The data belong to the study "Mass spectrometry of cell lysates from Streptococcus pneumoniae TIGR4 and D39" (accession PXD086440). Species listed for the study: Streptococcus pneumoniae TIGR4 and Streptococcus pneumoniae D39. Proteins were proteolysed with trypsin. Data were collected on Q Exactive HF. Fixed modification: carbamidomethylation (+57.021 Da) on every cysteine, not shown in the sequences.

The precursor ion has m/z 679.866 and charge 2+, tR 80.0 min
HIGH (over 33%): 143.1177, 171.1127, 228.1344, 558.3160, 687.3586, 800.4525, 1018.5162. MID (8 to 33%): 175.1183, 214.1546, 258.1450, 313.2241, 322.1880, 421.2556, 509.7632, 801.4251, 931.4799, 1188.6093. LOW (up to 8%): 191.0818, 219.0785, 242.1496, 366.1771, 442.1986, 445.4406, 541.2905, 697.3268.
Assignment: VAGISMLEHVFR [0.99]
Modified residues: none | Calculated mass: 1357.7176 Da | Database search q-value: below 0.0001 | From protein: Bifunctional protein GlmU (glmU, Q04KU2) | Precursor neutral mass: 1357.717 Da | Residues the ladder does not order: V1-A2
What each peak is: {"a2+": 143.1177, "b2+": 171.1127, "y1+": 175.1183, "int. SM": 219.0785, "b3+": 228.1344, "int. AGI": 242.1496, "int. GIS": 258.1450, "y2+": 322.1880, "int. EHV": 366.1771, "y3+": 421.2556, "y8++": 509.7632, "b6-H2O+": 541.2905, "y4+": 558.3160, "y5+": 687.3586, "y6+": 800.4525, "b8+": 801.4251, "y7+": 931.4799, "y8+": 1018.5162, "y10+": 1188.6093}